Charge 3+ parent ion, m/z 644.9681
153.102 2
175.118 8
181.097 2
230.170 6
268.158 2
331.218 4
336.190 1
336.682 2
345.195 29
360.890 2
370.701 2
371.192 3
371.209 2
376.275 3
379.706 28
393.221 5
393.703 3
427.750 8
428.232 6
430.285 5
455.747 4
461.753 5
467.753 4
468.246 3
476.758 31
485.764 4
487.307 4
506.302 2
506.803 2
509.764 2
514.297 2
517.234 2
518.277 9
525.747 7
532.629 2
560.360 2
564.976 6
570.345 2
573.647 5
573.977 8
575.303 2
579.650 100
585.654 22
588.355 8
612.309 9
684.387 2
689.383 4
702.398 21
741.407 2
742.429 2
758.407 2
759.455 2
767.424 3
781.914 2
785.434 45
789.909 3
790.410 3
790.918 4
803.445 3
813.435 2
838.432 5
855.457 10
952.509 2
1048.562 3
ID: [TMT6plex]-TVGTNT[Phospho]PPS[Phospho]PGFGRR [almost certain]
Modifications: a TMT 6/10/11-plex tag on the N-terminus, phosphorylation on T6 and phosphorylation on S9; Monoisotopic mass: 1931.8859 Da; Precursor mass error: -1.8 ppm; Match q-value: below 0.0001; From protein: Tensin-1 (Tns1, E9Q0S6); Residues: 1338-1352; Species: Mus musculus; Precursor neutral mass: 1931.882 Da
Peak assignments:
175.118: y1
268.158: y4^2
689.383: y6
345.195: y6^2
525.747: y9^2
331.218: b1
430.285: b2
487.307: b3
588.355: b4
702.398: b5
518.277: y4-NH3
575.303: y5-NH3
336.682: y6-NH3^2
758.407: y7-H3PO4
379.706: y7-H3PO4^2
855.457: y8-H3PO4
428.232: y8-H3PO4^2
952.509: y9-H3PO4
476.758: y9-H3PO4^2
517.234: y9-NH3^2
570.345: b4-H2O
684.387: b5-H2O
785.434: b6-H3PO4
560.360: a4
612.309: parent-H3PO4^3
230.170: intact tag

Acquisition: The analysed material came from Mus musculus. Experimental condition: strain: C57BL/6J; material: quadriceps muscle; extract: TiO2 phosphopeptide enrichment (acetyl-lysine flow-through); sex: female; mixed groups: young, aged, aged + Corylin, pooled reference. Protease for the digest: trypsin. Acquisition instrument: Orbitrap Fusion Lumos.